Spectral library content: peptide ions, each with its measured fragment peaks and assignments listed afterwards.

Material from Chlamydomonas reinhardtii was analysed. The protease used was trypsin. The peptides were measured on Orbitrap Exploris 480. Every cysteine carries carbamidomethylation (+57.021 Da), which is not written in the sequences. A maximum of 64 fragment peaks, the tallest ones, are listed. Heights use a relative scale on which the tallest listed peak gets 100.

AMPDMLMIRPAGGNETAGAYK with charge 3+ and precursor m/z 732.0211
m/z:827.923; I:100
m/z:213.087; I:86
m/z:827.422; I:74
m/z:890.448; I:59; assignment:y17++
m/z:947.962; I:58; assignment:y18++
m/z:996.487; I:57; assignment:y19++
m/z:175.090; I:56; assignment:a2+
m/z:768.385; I:54; assignment:y15++
m/z:824.928; I:47; assignment:y16++
m/z:344.128; I:38; assignment:internal-MPD
m/z:175.119; I:36
m/z:310.177; I:33; assignment:y2+
m/z:686.364; I:33
m/z:185.092; I:30
m/z:540.110; I:30
m/z:685.865; I:29
m/z:702.865; I:23; assignment:y14++
m/z:664.661; I:22; assignment:y19+++
m/z:438.235; I:20; assignment:y4+
m/z:1135.535; I:16; assignment:y12+
m/z:878.445; I:15
m/z:779.379; I:15
m/z:751.416; I:13
m/z:909.551; I:13
m/z:908.474; I:13
m/z:591.966; I:13
m/z:610.323; I:13; assignment:y6+
m/z:851.456; I:13
m/z:949.311; I:12
m/z:815.938; I:12
m/z:203.085; I:11; assignment:b2+
m/z:169.097; I:11
m/z:522.101; I:11
m/z:561.818; I:11
m/z:857.436; I:10
m/z:743.879; I:10
m/z:275.114; I:10
m/z:457.212; I:10; assignment:internal-PDML
m/z:429.218; I:10
m/z:597.972; I:9
m/z:159.092; I:9
m/z:646.323; I:9; assignment:y13++
m/z:663.384; I:9
m/z:724.380; I:9
m/z:714.403; I:9
m/z:944.461; I:8
m/z:715.362; I:8
m/z:509.272; I:8; assignment:y5+
m/z:821.249; I:8
m/z:734.216; I:8
m/z:288.203; I:8
m/z:618.360; I:7
m/z:328.188; I:7
m/z:931.292; I:7
m/z:719.380; I:7
m/z:516.314; I:7
m/z:677.193; I:7
m/z:678.851; I:7
m/z:604.361; I:7
m/z:249.110; I:7
m/z:561.238; I:7
m/z:381.214; I:7; assignment:y3+
m/z:833.425; I:7
m/z:660.843; I:7
Conf.: confident, 99%

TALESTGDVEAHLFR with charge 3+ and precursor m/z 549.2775
m/z:173.093; I:100; assignment:b2+
m/z:872.407; I:80
m/z:772.413; I:75; assignment:y6+
m/z:175.119; I:75; assignment:y1+
m/z:1043.529; I:65; assignment:y9+
m/z:643.369; I:57; assignment:y5+
m/z:199.181; I:57
m/z:221.085; I:53
m/z:215.140; I:46; assignment:internal-LE-CO
m/z:572.331; I:44; assignment:y4+
m/z:871.480; I:43; assignment:y7+
m/z:616.309; I:41; assignment:y11++
m/z:322.188; I:39; assignment:y2+
m/z:243.134; I:38; assignment:internal-LE
m/z:239.095; I:35
m/z:986.505; I:33; assignment:y8+
m/z:435.272; I:30; assignment:y3+
m/z:1231.608; I:28; assignment:y11+
m/z:533.246; I:26
m/z:747.415; I:26
m/z:385.256; I:24
m/z:985.504; I:24
m/z:572.793; I:24; assignment:y10++
m/z:227.176; I:23
m/z:522.770; I:22; assignment:y9++ isotope
m/z:597.834; I:22
m/z:157.134; I:22; assignment:internal-AL-CO
m/z:295.103; I:21
m/z:672.324; I:21
m/z:369.123; I:21
m/z:654.378; I:21
m/z:204.134; I:20
m/z:771.369; I:20
m/z:158.056; I:19
m/z:274.104; I:18; assignment:internal-TGD
m/z:155.082; I:18; assignment:b2-H2O+
m/z:522.269; I:17; assignment:y9++
m/z:225.043; I:17
m/z:573.287; I:17
m/z:1144.577; I:16; assignment:y10+
m/z:185.165; I:16
m/z:189.087; I:16; assignment:internal-ST
m/z:436.243; I:15; assignment:y7++
m/z:286.176; I:14; assignment:b3+
m/z:361.135; I:14; assignment:internal-STGD
m/z:159.092; I:14
m/z:183.113; I:14
m/z:171.077; I:13; assignment:internal-ST-H2O
m/z:299.062; I:13
m/z:158.093; I:13; assignment:y1-NH3+
m/z:765.385; I:13
m/z:286.669; I:12; assignment:y4++
m/z:249.110; I:11
m/z:185.129; I:11; assignment:internal-AL
m/z:902.497; I:11
m/z:681.324; I:11
m/z:173.129; I:11
m/z:670.322; I:11
m/z:302.150; I:10
m/z:192.124; I:10
m/z:452.251; I:10
m/z:341.161; I:10
m/z:201.124; I:10
m/z:671.827; I:9; assignment:y12-H2O++
Conf.: confident, 99%